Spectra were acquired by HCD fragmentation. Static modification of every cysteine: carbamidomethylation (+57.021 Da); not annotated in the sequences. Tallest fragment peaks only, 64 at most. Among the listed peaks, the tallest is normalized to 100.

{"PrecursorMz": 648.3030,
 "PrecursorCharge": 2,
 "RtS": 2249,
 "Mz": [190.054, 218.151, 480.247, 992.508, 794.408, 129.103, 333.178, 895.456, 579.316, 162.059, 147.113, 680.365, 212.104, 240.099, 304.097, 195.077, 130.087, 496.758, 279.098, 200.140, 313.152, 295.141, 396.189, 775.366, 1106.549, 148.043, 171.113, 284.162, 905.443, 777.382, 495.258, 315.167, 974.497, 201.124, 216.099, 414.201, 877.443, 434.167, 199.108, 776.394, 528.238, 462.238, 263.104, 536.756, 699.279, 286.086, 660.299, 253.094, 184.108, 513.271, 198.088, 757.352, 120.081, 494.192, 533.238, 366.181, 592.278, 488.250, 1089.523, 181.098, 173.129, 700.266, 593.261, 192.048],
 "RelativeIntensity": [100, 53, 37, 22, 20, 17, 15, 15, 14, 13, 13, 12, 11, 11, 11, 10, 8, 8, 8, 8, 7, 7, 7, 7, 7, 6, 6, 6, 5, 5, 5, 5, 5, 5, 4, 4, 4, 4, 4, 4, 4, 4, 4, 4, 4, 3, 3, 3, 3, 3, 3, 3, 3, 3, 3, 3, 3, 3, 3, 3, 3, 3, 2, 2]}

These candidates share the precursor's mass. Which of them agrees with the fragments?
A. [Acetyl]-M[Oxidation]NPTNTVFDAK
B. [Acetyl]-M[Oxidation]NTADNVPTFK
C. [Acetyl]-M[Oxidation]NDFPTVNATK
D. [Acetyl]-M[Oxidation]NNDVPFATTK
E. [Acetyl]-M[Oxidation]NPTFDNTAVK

Answer: A

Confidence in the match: secure, 99%
Fragment matches:
120.08 F immonium
129.10 y_1-H2O
130.09 y_1-NH3
147.11 y_1
162.06 a_1
171.11 PT-CO internal
181.10 PT-H2O internal
184.11 NP-CO internal
190.05 b_1
198.09 TN-H2O internal
199.11 PT internal
200.14 y_2-H2O
201.12 y_2-NH3
212.10 NP internal
216.10 TN internal
218.15 y_2
240.10 b_2-CH4SO
263.10 FD internal
286.09 b_2-H2O
295.14 NPT-H2O internal
304.10 b_2
313.15 NPT internal
315.17 y_3-H2O
333.18 y_3
414.20 PTNT internal
462.24 y_4-H2O
480.25 y_4
496.76 y_9 2+
513.27 PTNTV internal
579.32 y_5
680.37 y_6
699.28 b_6-H2O
700.27 b_6-NH3
776.39 y_7-H2O
777.38 y_7-NH3
794.41 y_7
877.44 y_8-H2O
895.46 y_8
974.50 y_9-H2O
992.51 y_9
1089.52 y_10-NH3
1106.55 y_10